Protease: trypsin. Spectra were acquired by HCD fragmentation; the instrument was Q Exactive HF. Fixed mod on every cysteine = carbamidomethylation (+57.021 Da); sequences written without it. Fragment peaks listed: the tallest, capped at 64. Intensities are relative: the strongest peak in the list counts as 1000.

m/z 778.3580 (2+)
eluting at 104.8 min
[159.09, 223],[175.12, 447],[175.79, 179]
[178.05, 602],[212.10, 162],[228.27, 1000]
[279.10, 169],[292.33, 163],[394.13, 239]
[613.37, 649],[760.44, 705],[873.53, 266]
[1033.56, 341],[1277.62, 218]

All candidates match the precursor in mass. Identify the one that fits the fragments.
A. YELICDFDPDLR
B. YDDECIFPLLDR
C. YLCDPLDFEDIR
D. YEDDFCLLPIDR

Option B, YDDECIFPLLDR.

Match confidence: high
Peak annotations:
| m/z | ion |
|---|---|
| 175.12 | y1 |
| 279.10 | b2 |
| 394.13 | b3 |
| 613.37 | y5 |
| 760.44 | y6 |
| 873.53 | y7 |
| 1033.56 | y8 |
| 1277.62 | y10 |